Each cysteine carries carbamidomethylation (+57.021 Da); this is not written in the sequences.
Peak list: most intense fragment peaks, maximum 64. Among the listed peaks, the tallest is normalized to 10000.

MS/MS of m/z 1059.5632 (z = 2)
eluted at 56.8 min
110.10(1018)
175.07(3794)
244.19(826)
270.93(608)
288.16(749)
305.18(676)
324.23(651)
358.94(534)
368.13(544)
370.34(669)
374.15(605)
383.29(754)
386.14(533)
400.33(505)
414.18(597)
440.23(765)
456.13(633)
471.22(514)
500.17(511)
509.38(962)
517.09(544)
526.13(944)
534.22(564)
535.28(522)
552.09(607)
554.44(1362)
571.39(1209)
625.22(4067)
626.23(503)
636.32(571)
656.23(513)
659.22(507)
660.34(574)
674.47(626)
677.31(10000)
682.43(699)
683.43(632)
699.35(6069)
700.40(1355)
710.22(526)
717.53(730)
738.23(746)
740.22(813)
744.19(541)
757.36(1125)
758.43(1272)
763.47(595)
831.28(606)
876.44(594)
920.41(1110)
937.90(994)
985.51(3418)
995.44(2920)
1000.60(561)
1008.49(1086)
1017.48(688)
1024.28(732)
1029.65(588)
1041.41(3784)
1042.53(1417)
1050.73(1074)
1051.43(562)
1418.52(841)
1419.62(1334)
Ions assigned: nothing assigned
Best candidate: unassigned

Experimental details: Biological source: Salmonella phage SPN3US. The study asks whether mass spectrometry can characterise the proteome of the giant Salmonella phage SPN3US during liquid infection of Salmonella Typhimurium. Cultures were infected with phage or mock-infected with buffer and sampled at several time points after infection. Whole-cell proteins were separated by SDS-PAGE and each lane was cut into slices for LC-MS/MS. The sample: material: cells; medium: M9CA medium with glucose. Proteins were cut into peptides with trypsin. The instrument used was Orbitrap Fusion Lumos. Fragment tolerance: 0.5 m/z.